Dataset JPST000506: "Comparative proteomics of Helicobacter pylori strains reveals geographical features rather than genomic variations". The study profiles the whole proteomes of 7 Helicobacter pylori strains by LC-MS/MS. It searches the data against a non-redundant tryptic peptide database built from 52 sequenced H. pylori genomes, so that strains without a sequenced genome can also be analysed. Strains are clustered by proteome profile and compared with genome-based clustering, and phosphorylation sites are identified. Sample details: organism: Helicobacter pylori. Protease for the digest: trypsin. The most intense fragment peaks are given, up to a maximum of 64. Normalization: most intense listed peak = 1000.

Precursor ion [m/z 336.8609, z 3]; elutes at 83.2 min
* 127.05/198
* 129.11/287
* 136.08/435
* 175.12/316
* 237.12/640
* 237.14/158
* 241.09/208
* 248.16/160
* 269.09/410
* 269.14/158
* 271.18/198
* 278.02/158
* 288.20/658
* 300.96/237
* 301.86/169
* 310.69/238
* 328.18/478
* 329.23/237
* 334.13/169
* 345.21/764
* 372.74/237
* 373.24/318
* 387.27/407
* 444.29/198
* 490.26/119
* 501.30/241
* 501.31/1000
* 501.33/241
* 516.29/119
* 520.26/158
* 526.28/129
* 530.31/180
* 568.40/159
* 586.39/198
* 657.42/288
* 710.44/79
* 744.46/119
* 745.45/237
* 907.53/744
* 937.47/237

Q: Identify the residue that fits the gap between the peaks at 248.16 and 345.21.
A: The gap equals 97.05 and corresponds to proline (P), which has a residue mass of 97.05.

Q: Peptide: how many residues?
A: It contains 9 residues.

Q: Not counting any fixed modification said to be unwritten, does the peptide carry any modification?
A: None to report.

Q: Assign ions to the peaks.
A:
136.08: Y immonium
237.12: a2
248.16: y2
334.13: b3-H2O
345.21: y3
372.74: y7 2+
586.39: y5
744.46: y7
907.53: y8

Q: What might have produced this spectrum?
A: TYSAIKPTK - fairly high

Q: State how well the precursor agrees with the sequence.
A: The calculated m/z comes out at 336.8623, for an error of -4.2 ppm.